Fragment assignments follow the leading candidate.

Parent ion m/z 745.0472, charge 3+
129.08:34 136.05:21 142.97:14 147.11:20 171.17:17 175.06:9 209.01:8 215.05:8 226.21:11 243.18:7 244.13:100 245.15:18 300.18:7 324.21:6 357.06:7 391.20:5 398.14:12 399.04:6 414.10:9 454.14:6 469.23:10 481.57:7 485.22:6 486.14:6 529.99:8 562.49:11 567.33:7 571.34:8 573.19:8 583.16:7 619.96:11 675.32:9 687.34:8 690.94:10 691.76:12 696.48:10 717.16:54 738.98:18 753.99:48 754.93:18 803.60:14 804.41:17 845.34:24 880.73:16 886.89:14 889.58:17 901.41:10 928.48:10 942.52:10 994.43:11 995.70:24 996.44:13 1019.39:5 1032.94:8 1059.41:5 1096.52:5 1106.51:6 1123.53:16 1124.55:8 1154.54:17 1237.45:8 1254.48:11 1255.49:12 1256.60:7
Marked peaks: y_1 +K 147.11, y_2 +P 244.13, y_11^3 414.10, y_18^2 996.44, b_9 994.43, b_10 +E 1123.53, b_10^2 562.49, b_11 +M 1254.48, b_13^2 +HD 753.99, b_14^2 +V 803.60, b_16^2 +TA 889.58, b_18^2 +PD 995.70, y_1-H2O 129.08, b_3-NH3 324.21, b_5-NH3 567.33, b_10-NH3 1106.51, b_12-H2O^2 687.34, b_12^2 or b_19^3 696.48, prec-H2O^3 738.98, b_10+i 1124.55
Candidate: QLVSRPDVVEMHDVTAPDPK (confidence 99%)
Chemical formula: C96H157N27O32S; Mass error: -0.5 ppm; Explained intensity: 44%; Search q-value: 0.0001; Precursor neutral mass: 2232.120 Da

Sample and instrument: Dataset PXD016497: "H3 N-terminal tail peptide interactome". Sample origin: Xenopus laevis. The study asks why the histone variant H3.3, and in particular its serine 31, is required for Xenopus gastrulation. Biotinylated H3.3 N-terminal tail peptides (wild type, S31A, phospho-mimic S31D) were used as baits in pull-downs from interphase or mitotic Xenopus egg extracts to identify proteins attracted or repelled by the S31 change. Sample conditions: material: egg extract; extract: biotinylated H3.3 N-terminal tail peptide pull-down, streptavidin beads. Enzyme used for proteolysis: trypsin. Spectra were acquired by HCD fragmentation; the instrument was Orbitrap Fusion. MS2 resolution: low (0.5 m/z tolerance).